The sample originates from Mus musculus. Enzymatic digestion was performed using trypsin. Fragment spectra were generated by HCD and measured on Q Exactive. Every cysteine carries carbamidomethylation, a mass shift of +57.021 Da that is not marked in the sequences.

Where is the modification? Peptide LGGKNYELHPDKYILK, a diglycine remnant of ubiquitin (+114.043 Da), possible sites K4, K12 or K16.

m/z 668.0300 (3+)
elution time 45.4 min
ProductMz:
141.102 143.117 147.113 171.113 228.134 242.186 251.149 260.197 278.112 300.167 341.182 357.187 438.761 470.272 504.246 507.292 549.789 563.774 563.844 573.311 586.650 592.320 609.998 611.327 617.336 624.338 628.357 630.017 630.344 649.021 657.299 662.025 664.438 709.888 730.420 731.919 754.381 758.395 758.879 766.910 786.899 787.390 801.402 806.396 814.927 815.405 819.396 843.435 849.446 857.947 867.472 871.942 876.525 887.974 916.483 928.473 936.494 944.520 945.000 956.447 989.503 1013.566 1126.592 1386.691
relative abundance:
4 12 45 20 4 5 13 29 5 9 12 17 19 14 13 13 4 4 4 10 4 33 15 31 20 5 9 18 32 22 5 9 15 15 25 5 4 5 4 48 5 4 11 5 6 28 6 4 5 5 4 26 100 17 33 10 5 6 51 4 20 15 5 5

Compatible with y7++ at 438.761, y7+ at 876.525 and b8+ at 989.503: K4. Not compatible: K12. y1+ at 147.113, y2+ at 260.197 and y7+ at 876.525: consistent with K4, not with K16. K4 carries the modification: LGGK[GG]NYELHPDKYILK.

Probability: 99%
Fragment annotation: 876.53 y7+, 945.00 y15++, 766.91 y12++, 147.11 y1+, 592.32 y13+++, 916.48 y14++, 611.33 y14+++, 260.20 y2+, 815.41 b13++, 871.94 b14++, 171.11 b2+, 989.50 b8+, 438.76 y7++, 887.97 y13++, 357.19 K[GG]N internal, 1013.57 y8+, 664.44 y5+, 709.89 y11++, 470.27 b4+, 507.29 y8++, 504.25 PDKY internal, 251.15 LH internal, 143.12 a2+, 341.18 PDK internal, 928.47 b15++, 662.03 precursor-H2O+++, 300.17 GK[GG] internal, 628.36 y10++, 278.11 NY internal, 806.40 b13-H2O++, 758.40 y12-NH3++, 936.49 y15-NH3++, 242.19 y2-H2O+, 228.13 b3+